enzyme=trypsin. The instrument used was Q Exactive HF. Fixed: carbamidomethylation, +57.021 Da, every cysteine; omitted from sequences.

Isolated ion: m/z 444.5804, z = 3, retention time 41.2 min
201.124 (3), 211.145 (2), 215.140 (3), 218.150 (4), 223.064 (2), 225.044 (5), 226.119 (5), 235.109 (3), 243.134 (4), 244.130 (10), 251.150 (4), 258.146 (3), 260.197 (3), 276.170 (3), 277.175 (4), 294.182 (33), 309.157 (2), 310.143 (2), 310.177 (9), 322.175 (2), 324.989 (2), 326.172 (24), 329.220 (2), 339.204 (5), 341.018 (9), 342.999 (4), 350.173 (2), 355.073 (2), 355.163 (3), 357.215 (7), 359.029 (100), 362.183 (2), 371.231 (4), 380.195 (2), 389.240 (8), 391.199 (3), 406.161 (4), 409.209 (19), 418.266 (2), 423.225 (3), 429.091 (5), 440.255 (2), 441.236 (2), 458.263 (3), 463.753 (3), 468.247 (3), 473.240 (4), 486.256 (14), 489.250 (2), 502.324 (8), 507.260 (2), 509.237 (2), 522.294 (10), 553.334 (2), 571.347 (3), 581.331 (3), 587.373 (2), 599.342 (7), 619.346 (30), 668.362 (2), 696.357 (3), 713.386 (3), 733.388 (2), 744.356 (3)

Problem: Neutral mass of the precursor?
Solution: The calculation (m/z − 1.00728) × 3 returns 1330.719 Da.

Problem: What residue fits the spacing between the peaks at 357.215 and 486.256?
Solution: The separation is 129.041, consistent with glutamate (E) at residue mass 129.043.

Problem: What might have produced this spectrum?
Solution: N(deam)KIEINPIDFK (0.99)

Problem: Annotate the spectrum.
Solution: 226.12 b2-H2O, 244.13 b2, 276.17 y2-H2O, 294.18 y2, 310.18 y5^2, 326.17 PID internal, 329.22 a3, 339.20 b3-H2O, 357.22 b3, 371.23 KIE internal, 391.20 y3-H2O, 409.21 y3, 458.26 a4, 468.25 b4-H2O, 473.24 PIDF internal, 486.26 b4, 522.29 y4, 571.35 a5, 581.33 b5-H2O, 599.34 b5, 619.35 y5, 696.36 b6-NH3, 713.39 b6, 733.39 y6

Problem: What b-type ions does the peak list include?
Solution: b2, b3, b4, b5 and b6.

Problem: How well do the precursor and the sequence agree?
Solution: m/z (calc) = 444.5784; error = +4.6 ppm.

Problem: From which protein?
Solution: Apolipophorin isoform X1 (LOC113521068, A0A6J1X726), residues 1252 to 1262.